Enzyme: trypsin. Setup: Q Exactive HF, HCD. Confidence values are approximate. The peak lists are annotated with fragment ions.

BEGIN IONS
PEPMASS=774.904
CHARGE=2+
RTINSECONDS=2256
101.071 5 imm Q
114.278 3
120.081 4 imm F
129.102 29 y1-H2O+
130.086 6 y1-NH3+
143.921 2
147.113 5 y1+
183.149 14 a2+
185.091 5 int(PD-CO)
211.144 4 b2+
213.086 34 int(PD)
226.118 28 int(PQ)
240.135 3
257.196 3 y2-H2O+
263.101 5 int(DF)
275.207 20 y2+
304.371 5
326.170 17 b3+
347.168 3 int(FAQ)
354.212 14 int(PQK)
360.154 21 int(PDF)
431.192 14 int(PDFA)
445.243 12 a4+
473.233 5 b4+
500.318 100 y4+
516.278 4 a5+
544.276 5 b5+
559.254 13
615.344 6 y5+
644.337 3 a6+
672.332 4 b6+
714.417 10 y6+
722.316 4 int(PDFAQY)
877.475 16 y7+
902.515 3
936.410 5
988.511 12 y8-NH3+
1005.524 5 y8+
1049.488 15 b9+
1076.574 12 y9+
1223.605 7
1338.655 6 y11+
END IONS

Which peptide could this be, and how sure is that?
LPDFAQYVDPQKK, 0.99

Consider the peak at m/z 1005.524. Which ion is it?
The m/z 1005.524 peak is y8+, meaning the last 8 residues (QYVDPQKK), charge 1+.

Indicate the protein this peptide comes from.
Phosphoribulokinase, chloroplastic (PCOR1329_LOCUS14965, A0ABN9QVW8, Prorocentrum cordatum), residues 1069 to 1081 (not unique: other genes encoding it, 1).

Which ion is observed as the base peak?
m/z 500.318 is labelled y4+, which refers to the last 4 residues (PQKK), charge 1+.